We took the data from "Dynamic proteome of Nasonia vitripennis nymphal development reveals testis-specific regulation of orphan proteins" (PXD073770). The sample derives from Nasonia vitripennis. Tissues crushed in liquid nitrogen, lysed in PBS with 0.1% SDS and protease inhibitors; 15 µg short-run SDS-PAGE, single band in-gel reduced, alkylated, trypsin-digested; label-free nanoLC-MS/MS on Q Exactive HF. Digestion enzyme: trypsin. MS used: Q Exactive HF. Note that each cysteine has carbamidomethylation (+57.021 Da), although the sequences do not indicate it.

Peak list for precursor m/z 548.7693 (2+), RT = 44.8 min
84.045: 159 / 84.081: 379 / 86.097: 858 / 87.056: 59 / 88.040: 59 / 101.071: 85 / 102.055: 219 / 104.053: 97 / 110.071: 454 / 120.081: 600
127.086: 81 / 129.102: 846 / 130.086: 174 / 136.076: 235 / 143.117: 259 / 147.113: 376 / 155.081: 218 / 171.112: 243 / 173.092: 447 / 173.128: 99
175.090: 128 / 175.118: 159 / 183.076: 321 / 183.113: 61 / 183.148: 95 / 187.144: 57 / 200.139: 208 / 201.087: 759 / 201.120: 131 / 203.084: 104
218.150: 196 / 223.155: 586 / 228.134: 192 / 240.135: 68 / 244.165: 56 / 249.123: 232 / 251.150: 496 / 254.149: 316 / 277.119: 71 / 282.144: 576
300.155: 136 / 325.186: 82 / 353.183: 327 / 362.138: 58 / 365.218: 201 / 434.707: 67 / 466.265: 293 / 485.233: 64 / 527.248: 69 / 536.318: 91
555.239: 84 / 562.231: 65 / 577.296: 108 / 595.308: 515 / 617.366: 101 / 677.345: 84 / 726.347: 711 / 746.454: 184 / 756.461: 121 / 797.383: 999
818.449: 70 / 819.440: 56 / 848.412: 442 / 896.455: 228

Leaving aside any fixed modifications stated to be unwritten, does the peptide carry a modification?
No, none to report.

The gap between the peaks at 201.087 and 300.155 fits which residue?
The residue matching the gap of 99.068 is valine (V), residue mass 99.068.

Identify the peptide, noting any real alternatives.
EAVAMETFAK
Chance of being right: 99%

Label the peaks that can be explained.
84.045: immonium E-H2O
84.081: immonium K-NH3
102.055: a1+
104.053: immonium M
120.081: immonium F
129.102: y1-H2O+
130.086: y1-NH3+
143.117: AV-CO internal
147.113: y1+
171.112: AV internal
173.092: a2+
175.090: AM-CO internal
183.076: b2-H2O+
200.139: y2-H2O+
201.087: b2+
203.084: AM internal
218.150: y2+
249.123: TF internal
282.144: b3-H2O+
300.155: b3+
353.183: b4-H2O+
362.138: MET internal
365.218: y3+
466.265: y4+
577.296: y5-H2O+
595.308: y5+
726.347: y6+
797.383: y7+
896.455: y8+